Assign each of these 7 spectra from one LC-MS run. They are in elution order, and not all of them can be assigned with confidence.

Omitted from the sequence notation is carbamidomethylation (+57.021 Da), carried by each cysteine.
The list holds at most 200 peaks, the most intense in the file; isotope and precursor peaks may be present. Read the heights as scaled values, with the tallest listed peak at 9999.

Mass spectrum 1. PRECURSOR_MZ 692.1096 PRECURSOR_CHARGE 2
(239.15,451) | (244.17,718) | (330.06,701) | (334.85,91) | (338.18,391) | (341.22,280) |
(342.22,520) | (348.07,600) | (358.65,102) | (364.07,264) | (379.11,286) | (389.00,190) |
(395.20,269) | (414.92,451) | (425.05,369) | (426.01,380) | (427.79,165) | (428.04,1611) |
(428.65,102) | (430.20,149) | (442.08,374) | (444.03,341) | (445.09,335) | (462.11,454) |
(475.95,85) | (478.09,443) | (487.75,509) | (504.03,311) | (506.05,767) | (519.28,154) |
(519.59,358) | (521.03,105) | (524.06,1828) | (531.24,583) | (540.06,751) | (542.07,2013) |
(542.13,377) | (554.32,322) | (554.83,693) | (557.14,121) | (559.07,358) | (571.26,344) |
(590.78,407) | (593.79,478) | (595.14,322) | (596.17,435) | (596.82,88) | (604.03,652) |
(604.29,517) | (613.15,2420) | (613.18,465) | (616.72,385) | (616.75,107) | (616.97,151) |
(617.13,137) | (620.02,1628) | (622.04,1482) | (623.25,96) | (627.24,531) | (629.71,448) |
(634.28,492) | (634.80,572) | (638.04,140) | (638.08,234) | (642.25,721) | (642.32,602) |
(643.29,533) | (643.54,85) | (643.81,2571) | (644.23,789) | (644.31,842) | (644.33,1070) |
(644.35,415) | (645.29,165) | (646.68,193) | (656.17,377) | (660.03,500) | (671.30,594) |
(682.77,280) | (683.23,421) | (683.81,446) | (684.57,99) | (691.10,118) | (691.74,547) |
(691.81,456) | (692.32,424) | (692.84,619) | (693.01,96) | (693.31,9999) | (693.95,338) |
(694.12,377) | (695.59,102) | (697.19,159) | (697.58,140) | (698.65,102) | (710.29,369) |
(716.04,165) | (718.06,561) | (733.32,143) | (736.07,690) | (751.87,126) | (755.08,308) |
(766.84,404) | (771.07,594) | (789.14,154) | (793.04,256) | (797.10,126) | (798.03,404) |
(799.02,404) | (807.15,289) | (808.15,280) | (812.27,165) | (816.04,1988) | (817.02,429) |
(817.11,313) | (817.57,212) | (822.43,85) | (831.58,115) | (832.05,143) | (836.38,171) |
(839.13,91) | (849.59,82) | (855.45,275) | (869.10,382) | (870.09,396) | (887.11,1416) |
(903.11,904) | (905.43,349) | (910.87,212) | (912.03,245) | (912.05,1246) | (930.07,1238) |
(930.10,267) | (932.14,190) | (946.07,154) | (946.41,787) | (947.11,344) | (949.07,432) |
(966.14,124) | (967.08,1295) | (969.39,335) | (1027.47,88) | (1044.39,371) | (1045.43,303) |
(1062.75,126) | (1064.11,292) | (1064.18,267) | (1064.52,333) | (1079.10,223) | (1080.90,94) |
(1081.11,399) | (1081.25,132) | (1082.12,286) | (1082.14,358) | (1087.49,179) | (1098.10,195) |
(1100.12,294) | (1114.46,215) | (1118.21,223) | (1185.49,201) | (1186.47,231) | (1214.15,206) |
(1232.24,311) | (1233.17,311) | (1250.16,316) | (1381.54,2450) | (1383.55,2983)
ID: no peptide assigned

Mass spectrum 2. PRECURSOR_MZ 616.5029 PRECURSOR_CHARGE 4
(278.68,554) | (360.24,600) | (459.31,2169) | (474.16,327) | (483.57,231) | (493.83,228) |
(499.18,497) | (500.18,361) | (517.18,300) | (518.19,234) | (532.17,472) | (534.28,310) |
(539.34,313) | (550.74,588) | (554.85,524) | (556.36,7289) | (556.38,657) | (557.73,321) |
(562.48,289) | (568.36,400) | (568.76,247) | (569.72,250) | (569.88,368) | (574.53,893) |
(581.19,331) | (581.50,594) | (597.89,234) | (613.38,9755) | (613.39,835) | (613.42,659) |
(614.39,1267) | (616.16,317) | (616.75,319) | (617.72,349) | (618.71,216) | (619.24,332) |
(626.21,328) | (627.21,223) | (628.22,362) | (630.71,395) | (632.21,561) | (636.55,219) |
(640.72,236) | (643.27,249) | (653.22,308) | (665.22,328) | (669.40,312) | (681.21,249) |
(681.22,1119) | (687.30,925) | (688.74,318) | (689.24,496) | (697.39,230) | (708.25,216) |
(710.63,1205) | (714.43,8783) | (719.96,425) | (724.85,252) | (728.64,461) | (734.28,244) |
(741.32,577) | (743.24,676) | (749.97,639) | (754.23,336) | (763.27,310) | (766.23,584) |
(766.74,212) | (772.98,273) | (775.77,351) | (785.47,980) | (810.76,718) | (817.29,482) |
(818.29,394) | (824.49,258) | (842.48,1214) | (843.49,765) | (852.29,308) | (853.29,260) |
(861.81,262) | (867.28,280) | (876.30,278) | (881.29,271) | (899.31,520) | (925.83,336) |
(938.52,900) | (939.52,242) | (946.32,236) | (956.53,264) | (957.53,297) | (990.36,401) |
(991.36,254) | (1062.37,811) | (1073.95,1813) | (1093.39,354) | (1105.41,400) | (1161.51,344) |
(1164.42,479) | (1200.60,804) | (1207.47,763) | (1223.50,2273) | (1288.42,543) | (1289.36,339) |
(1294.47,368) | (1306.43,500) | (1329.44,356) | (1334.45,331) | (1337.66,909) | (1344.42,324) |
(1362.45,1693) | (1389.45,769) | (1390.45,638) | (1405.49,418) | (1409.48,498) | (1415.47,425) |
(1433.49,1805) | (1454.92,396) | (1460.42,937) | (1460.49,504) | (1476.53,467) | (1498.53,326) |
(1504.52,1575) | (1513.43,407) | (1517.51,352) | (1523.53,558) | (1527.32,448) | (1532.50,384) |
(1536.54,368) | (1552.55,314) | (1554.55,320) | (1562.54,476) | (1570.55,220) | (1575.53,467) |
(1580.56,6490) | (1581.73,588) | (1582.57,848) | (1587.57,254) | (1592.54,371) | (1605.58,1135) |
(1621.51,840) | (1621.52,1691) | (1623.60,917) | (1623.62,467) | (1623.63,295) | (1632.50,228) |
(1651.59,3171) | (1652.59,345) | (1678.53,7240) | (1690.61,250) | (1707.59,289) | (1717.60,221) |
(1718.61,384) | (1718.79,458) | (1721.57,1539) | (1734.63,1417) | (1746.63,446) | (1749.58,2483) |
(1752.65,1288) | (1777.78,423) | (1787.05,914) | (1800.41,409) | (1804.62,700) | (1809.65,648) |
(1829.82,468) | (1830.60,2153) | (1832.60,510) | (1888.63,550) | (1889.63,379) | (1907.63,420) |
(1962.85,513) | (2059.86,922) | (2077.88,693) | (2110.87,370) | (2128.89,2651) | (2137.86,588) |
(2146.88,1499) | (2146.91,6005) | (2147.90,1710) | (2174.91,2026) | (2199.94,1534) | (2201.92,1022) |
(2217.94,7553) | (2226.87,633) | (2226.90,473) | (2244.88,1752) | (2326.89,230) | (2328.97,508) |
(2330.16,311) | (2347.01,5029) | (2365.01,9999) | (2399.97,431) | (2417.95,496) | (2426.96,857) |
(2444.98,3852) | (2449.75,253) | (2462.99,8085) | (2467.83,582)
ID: no peptide assigned

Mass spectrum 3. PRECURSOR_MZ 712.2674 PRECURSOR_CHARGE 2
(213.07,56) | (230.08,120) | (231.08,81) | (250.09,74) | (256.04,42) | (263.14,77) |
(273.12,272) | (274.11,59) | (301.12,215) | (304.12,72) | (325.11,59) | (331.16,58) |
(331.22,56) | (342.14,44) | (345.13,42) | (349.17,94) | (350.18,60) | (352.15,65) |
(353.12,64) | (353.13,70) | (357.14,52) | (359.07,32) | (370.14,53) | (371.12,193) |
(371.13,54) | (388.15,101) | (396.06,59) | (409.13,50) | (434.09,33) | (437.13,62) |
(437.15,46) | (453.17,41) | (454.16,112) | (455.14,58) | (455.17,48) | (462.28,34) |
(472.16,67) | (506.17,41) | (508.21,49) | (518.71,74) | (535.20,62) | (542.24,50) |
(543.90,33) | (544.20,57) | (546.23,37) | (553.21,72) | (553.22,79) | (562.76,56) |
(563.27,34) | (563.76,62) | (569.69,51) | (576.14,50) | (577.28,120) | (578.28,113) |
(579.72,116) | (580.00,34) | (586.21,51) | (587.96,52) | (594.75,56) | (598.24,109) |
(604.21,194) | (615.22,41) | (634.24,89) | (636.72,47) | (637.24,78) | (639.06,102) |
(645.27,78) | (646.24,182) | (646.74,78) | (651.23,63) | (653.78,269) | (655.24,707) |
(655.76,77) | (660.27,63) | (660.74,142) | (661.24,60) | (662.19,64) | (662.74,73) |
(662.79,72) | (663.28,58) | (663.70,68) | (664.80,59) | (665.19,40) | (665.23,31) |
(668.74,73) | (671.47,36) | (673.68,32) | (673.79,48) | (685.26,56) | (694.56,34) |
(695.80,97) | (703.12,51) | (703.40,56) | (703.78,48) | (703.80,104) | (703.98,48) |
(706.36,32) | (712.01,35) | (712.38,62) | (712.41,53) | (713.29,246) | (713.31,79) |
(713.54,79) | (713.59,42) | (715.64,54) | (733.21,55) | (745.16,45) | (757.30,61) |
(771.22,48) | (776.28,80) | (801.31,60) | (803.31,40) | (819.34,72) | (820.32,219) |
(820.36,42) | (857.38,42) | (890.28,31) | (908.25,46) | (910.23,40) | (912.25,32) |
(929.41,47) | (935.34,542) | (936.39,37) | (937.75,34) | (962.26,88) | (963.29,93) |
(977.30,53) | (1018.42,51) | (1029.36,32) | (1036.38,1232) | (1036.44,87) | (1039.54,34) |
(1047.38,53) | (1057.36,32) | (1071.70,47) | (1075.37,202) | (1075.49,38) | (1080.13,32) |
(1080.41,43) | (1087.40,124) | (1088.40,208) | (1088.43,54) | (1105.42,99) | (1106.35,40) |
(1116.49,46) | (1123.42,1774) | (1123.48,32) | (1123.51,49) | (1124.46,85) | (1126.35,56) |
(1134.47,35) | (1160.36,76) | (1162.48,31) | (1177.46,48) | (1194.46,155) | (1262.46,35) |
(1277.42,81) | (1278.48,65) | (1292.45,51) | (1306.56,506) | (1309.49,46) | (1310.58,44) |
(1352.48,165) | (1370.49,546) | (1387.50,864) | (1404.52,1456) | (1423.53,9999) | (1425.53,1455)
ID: unidentified

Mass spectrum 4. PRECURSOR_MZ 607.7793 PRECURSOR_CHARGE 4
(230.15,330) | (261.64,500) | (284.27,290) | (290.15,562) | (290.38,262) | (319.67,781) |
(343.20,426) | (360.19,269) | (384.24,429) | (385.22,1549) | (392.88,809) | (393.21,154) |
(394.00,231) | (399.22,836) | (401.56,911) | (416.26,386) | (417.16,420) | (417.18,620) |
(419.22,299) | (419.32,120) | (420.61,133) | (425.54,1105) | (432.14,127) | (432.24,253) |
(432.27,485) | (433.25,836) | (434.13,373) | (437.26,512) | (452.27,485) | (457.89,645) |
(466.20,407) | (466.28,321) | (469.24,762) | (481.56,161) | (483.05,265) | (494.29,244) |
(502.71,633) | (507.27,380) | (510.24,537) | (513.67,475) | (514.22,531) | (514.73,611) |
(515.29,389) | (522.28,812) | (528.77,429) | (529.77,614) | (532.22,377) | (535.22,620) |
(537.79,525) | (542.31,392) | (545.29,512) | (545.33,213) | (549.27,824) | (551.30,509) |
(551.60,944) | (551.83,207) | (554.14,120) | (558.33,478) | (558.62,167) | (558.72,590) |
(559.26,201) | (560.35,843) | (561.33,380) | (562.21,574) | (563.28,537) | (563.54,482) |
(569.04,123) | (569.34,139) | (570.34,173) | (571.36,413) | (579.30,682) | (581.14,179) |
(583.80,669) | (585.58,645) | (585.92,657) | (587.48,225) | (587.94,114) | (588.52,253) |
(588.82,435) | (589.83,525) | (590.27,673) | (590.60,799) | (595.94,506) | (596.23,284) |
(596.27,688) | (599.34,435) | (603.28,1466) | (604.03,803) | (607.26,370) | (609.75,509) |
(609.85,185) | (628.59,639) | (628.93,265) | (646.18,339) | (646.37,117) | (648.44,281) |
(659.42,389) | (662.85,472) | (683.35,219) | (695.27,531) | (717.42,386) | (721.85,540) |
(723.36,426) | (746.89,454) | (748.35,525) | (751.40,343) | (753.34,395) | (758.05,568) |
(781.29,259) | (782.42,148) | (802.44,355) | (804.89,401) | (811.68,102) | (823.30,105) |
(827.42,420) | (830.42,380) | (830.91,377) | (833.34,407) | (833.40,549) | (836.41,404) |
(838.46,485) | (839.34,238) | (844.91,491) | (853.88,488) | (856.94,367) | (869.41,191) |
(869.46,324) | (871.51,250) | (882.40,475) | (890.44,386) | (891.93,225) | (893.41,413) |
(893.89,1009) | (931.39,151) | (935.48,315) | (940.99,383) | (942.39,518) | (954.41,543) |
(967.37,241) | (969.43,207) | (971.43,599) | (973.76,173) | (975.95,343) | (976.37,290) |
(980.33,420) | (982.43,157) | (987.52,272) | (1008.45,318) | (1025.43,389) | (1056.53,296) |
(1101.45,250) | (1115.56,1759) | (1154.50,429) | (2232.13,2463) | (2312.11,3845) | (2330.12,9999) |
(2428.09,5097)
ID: RVEHGSGLTRT[Phospho]PS[Phospho]SEEISPTK
Conf.: moderate, 70%
Not ruled out: RVEHGSGLTRT[Phospho]PSS[Phospho]EEISPTK - very low, 10%; RVEHGSGLT[Phospho]RTPS[Phospho]SEEISPTK - very low, 5%
Fragment annotation for the leading candidate: 545.33 = y5 | 890.44 = y8 | 1154.50 = y10 | 385.22 = b3 | 522.28 = b4 | 261.64 = b4^2+ | 579.30 = b5 | 290.15 = b5^2+ | 723.36 = b7 | 469.24 = b9^2+ | 425.54 = b11^3+ | 457.89 = b12^3+ | 585.58 = b15^3+ | 942.39 = b16^2+ | 628.59 = b16^3+ | 230.15 = y2-18 | 1056.53 = y10-98 | 528.77 = y10-98^2+ | 588.82 = b11-98^2+ | 893.41 = b16-98^2+ | 603.28 = precursor-18^4+ | 2428.09 = precursor | 628.93 = b16^3+ 13C

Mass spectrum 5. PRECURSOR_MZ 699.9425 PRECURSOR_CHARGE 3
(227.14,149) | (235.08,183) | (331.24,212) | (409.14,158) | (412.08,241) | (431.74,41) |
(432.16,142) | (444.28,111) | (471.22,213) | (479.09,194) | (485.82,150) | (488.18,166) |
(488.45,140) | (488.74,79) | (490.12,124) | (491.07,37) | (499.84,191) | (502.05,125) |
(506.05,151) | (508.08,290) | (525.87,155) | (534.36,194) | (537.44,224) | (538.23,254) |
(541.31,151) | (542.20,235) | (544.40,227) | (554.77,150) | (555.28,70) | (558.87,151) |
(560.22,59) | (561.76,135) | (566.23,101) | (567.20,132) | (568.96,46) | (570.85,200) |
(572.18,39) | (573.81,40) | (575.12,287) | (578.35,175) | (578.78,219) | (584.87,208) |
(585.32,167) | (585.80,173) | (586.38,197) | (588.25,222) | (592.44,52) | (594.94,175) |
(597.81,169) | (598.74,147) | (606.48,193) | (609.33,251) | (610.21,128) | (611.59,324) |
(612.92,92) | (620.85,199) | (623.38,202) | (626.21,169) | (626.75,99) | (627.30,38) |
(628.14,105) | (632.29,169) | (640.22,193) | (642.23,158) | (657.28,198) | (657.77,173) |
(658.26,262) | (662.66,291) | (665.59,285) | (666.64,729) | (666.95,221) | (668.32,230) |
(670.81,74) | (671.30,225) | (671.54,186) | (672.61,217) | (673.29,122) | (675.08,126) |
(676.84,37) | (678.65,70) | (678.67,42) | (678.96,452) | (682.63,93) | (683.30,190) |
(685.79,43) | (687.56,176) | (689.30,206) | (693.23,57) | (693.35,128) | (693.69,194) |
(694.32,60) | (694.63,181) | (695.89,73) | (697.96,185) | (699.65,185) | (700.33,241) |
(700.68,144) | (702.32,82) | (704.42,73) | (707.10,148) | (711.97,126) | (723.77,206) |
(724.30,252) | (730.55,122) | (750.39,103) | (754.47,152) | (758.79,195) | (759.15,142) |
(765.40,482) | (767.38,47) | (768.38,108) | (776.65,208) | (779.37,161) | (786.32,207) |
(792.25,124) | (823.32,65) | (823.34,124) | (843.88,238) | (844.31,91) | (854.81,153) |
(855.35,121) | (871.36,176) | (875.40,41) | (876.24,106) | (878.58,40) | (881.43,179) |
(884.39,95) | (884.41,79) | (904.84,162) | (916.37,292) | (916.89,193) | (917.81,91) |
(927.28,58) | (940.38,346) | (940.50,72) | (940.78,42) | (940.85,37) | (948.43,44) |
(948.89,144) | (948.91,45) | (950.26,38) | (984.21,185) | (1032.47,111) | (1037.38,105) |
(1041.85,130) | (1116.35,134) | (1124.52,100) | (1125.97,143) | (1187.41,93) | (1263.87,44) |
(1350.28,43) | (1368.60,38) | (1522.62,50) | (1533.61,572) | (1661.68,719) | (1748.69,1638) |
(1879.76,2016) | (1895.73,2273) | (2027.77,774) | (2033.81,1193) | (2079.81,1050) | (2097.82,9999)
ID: AM[Oxidation]MSQSGHEY[Phospho]DPINYMK
Conf.: high, 85%
Not ruled out: AMM[Oxidation]SQSGHEY[Phospho]DPINYMK - very low, 5%
Modifications: oxidation on M2 and phosphorylation on Y10
Theoretical neutral mass: 2096.8043 Da
Fragment annotation for the leading candidate: 765.40 = y6 | 626.75 = y9^2+ | 1533.61 = y12 | 1661.68 = y13 | 1748.69 = y14 | 1879.76 = y15 | 940.38 = y15^2+ | 488.18 = b9^2+ | 538.23 = y4-17 | 758.79 = y12-17^2+ | 588.25 = b6-64 | 2097.82 = precursor

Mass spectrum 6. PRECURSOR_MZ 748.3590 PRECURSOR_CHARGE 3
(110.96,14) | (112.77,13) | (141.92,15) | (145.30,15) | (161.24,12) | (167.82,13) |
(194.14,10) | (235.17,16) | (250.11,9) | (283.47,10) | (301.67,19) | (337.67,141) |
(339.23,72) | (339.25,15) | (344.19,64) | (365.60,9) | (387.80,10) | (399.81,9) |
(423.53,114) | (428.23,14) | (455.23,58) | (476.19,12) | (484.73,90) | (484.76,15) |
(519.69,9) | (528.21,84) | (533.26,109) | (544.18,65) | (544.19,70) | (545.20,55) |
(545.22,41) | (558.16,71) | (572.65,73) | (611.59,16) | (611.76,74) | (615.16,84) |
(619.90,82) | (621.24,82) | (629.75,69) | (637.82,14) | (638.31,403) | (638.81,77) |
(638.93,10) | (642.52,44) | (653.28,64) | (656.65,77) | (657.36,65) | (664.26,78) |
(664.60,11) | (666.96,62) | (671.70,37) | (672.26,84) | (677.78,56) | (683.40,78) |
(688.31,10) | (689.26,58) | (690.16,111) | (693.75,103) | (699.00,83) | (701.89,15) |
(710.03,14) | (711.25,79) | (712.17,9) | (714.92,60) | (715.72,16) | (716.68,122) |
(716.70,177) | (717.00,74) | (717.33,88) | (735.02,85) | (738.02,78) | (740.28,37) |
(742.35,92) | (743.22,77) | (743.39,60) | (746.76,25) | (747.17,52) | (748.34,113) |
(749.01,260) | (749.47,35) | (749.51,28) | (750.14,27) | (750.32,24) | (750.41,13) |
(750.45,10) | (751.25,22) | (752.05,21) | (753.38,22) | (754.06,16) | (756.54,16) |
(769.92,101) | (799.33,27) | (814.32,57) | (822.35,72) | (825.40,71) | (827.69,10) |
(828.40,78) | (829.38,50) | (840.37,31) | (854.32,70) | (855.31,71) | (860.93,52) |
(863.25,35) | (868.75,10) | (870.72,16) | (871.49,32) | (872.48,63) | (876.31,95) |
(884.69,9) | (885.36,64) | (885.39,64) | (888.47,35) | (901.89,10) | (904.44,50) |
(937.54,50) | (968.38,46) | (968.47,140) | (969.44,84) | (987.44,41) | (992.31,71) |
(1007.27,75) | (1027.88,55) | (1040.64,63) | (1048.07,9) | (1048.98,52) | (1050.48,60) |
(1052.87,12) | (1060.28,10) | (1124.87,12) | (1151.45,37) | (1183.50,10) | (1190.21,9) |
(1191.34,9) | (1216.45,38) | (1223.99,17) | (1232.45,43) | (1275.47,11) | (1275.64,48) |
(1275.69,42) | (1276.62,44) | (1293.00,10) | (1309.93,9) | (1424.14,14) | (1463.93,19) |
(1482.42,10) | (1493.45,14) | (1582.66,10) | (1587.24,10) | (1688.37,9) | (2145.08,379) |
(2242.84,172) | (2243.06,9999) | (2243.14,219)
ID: RLSSAS[Phospho]TGKPPLSVEDDFEK
Conf.: very low, 15%
Not ruled out: RLSS[Phospho]ASTGKPPLSVEDDFEK - very low, 15%; RLS[Phospho]SASTGKPPLSVEDDFEK - very low, 15%; RLSSAST[Phospho]GKPPLSVEDDFEK - very low, 10%; another sequence or form - low, 45%
Fragment annotation for the leading candidate: 653.28 = y5 | 638.31 = y11^2+ | 987.44 = y18^2+ | 840.37 = b8 | 968.47 = b9 | 484.73 = b9^2+ | 533.26 = b10^2+ | 1275.64 = b12 | 1048.98 = b19^2+ | 822.35 = b8-18 | 742.35 = precursor-18^3+ | 2243.06 = precursor | 638.81 = y11^2+ 13C

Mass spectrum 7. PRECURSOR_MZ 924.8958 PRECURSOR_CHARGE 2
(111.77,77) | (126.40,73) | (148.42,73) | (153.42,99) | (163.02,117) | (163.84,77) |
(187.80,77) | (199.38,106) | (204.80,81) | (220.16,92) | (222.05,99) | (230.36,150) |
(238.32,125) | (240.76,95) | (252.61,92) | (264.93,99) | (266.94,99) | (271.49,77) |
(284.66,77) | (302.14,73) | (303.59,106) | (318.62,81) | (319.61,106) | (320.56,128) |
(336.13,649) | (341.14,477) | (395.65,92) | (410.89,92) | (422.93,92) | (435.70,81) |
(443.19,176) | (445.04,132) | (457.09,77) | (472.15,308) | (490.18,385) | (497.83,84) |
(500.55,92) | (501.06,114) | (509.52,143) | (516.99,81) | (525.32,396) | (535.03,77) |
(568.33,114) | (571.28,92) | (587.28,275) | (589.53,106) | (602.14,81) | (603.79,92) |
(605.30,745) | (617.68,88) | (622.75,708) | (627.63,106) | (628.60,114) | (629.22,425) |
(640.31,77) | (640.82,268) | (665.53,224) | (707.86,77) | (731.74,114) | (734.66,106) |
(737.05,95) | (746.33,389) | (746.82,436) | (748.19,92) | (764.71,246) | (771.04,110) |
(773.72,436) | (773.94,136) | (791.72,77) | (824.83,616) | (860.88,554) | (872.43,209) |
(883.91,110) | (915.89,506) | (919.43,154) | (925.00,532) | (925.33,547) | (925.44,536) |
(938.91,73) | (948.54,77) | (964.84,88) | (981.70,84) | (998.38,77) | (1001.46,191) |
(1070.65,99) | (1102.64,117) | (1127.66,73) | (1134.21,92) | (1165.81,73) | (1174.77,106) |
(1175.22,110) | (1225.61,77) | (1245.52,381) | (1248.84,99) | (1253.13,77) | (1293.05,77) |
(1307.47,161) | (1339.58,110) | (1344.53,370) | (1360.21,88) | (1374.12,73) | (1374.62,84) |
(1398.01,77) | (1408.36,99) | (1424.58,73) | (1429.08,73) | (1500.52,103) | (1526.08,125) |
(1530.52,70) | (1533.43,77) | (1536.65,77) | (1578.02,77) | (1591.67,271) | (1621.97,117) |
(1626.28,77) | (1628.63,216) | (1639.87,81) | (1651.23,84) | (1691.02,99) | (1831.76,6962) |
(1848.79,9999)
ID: QETFVY[Phospho]EMESHAIGK
Conf.: high, 90%
Not ruled out: none found
Modifications: phosphorylation on Y6
Theoretical neutral mass: 1847.7801 Da
Fragment annotation: 525.32 = y5 | 872.43 = y8 | 1001.46 = y9 | 622.75 = y10^2+ | 1591.67 = y13 | 860.88 = y14^2+ | 605.30 = b5 | 341.14 = b3-18 | 587.28 = b5-18 | 1307.47 = b10-17 | 1628.63 = b13-17 | 915.89 = precursor-18^2+ | 1848.79 = precursor

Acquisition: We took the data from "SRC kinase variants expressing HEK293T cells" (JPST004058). Sample species: Homo sapiens. Sample details: strain: HEK293T; material: cell lysate; extract: TiO2 phosphopeptide enrichment. Peptides were produced with trypsin as the protease.